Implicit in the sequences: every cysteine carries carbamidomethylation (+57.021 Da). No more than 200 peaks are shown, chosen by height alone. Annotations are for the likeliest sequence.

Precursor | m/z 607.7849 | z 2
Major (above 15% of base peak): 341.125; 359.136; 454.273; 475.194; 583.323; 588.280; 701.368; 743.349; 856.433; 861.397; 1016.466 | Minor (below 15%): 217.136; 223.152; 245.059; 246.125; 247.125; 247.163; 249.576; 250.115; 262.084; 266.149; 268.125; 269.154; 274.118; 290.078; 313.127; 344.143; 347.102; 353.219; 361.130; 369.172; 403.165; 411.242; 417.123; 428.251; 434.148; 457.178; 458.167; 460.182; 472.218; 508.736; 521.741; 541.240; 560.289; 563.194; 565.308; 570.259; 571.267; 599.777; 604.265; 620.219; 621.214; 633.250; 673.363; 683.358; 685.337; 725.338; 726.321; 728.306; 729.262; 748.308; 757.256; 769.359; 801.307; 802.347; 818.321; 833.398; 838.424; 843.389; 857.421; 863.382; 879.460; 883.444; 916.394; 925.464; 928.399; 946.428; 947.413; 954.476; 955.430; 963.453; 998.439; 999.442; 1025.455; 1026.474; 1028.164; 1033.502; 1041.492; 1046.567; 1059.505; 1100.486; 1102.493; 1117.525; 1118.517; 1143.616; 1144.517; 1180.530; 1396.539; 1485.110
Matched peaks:
454.273 → y4
583.323 → y5 +E
743.349 → y6 +C
856.433 → y7 +L
1016.466 → y8 +C
508.736 → y8²⁺
1117.525 → y9 +T
359.136 → b3 +[+26.0157]-ATC
472.218 → b4 +L
818.321 → b7 +CEG
946.428 → b8 +K
1059.505 → b9 +I
565.308 → y5-H2O
725.338 → y6-H2O
726.321 → y6-NH3
838.424 → y7-H2O
998.439 → y8-H2O
999.442 → y8-NH3
1100.486 → y9-NH3
341.125 → b3-H2O
928.399 → b8-H2O
1041.492 → b9-H2O
521.741 → b9-NH3²⁺
262.084 → internal-TC
290.078 → internal-CE
347.102 → internal-CEG
403.165 → internal-LCE
428.251 → internal-EGKI
475.194 → internal-CEGK
563.194 → internal-CLCE
Hits:
- [+26.0157]-ATCLCEGKIH | very likely
Mods: an acetaldehyde adduct on the N-terminus
Matched intensity: 56%
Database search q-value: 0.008
Protein match: Cysteine-rich secretory protein 1 (Crisp1, Q03401)
Taxon: Mus musculus
Observed mass: 1213.555 Da
Residues whose order the peaks leave open: none

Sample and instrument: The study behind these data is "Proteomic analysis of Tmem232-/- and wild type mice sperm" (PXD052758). Derived from Mus musculus. The sample: material: sperm from caudal epididymis; time: 8 weeks old; multiplexed genotypes: Tmem232 knockout and wild type. The protease here was trypsin. MS used: timsTOF Pro. Fragments with a clear isotope pattern were recalculated as singly charged ions.